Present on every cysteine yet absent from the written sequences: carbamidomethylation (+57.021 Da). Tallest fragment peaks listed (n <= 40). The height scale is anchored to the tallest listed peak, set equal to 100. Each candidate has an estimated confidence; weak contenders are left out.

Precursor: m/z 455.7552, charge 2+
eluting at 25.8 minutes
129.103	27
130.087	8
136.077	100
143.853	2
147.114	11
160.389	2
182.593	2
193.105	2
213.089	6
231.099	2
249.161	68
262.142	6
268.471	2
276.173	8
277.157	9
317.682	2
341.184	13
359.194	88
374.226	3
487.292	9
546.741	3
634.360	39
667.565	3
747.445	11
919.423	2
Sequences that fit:
#1 YIFKPDK | 99%
Modifications: none | Calculated mass: 909.4960 Da | Explained intensity: 95% | Bonds covered: 6 of 6 | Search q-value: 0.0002 | Source protein: Kinesin-like protein (LOC113498683, A0A7E5W254) | Protein positions: 155-161 | Species: Trichoplusia ni
Annotation:
129.103	y1-H2O
130.087	y1-NH3
136.077	imm. Y
147.114	y1
213.089	internal PD
249.161	a2
262.142	y2
276.173	internal FK
277.157	b2
317.682	y5^2+
341.184	y3-H2O
359.194	y3
374.226	y6^2+
487.292	y4
634.360	y5
747.445	y6

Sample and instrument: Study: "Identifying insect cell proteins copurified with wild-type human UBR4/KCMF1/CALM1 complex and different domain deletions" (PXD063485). The sample analysed here came from Trichoplusia ni. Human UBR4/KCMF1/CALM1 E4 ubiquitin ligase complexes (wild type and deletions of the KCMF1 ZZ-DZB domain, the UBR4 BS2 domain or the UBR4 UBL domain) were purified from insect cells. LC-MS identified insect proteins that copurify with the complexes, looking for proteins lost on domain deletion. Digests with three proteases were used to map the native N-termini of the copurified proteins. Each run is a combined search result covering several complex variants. Conditions of this sample: strain: High Five cells; material: purified recombinant human UBR4/KCMF1/CALM1 complex with copurified insect proteins; extract: HisTrap affinity and size-exclusion purification. Proteins were cut into peptides with trypsin. Precursors were fragmented using HCD; instrument: Orbitrap Exploris 480.